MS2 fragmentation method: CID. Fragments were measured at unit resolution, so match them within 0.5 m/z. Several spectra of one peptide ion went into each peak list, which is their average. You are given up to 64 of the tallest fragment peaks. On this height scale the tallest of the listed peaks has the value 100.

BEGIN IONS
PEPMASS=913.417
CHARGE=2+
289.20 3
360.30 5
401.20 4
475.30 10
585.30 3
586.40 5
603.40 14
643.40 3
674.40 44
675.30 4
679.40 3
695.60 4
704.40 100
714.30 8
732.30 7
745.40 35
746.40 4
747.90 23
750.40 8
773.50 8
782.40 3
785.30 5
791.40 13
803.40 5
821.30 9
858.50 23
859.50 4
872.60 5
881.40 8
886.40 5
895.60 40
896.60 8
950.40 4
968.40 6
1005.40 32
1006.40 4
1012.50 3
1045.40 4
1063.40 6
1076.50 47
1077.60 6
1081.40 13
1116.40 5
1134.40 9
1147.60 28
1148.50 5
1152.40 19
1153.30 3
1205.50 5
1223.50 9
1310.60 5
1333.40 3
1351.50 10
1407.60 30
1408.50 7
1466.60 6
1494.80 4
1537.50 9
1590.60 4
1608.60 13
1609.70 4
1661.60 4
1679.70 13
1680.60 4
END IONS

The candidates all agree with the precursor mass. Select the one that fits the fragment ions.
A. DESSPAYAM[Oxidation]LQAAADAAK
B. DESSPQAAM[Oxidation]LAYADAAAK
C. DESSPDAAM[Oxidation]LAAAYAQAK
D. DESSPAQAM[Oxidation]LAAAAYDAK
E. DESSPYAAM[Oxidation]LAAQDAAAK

E, i.e. DESSPYAAM[Oxidation]LAAQDAAAK.

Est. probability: 0.99
Annotation: 289.20 y3; 360.30 y4; 401.20 b4-H2O; 475.30 y5; 585.30 y6-H2O; 586.40 y6-NH3; 603.40 y6; 674.40 y7; 675.30 y7+i; 679.40 b6; 704.40 y14^2; 732.30 b7-H2O; 745.40 y8; 746.40 y8+i; 747.90 y15^2; 750.40 b7; 791.40 y16^2; 803.40 b8-H2O; 821.30 b8; 858.50 y9; 859.50 y9+i; 950.40 b9-H2O; 968.40 b9; 1005.40 y10; 1006.40 y10+i; 1063.40 b10-H2O; 1076.50 y11; 1077.60 y11+i; 1081.40 b10; 1134.40 b11-H2O; 1147.60 y12; 1148.50 y12+i; 1152.40 b11; 1153.30 b11+i; 1205.50 b12-H2O; 1223.50 b12; 1310.60 y13; 1333.40 b13-H2O; 1351.50 b13; 1407.60 y14; 1408.50 y14+i; 1466.60 b14; 1494.80 y15; 1537.50 b15; 1590.60 b16-H2O; 1608.60 b16; 1609.70 b16+i; 1661.60 b17-H2O; 1679.70 b17; 1680.60 b17+i